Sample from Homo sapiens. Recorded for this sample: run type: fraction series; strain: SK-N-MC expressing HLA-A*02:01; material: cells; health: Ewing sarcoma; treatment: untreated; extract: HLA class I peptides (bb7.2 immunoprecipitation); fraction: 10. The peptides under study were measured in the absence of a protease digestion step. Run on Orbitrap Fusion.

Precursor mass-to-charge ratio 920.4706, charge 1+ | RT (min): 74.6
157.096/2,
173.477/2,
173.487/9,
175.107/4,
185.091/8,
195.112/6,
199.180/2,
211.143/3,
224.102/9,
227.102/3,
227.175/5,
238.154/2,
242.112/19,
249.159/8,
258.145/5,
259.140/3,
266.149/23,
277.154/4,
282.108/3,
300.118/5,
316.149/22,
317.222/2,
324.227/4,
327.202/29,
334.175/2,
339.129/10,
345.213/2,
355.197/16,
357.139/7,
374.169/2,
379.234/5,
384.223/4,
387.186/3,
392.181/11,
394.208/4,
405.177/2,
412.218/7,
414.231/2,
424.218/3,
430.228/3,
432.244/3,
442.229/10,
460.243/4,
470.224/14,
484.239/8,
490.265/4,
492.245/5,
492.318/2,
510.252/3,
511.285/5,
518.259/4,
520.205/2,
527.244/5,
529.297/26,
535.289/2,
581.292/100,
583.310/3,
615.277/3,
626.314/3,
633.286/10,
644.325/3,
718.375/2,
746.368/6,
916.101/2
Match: YLDPSGLGV
Est. probability: 99%
PTMs: none | Precursor mass error: -1.9 ppm | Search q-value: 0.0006 | Protein match: Rab11 family-interacting protein 3 (RAB11FIP3, O75154) | Protein positions: 245-253 | Protein's organism: Homo sapiens
Peaks accounted for:
mz,ion
157.096,y2-H2O
175.107,y2
249.159,a2
277.154,b2
327.202,y4-H2O
345.213,y4
392.181,b3
414.231,y5-H2O
432.244,y5
511.285,y6-H2O
529.297,y6
615.277,b6-H2O
626.314,y7-H2O
633.286,b6
644.325,y7
718.375,a7
746.368,b7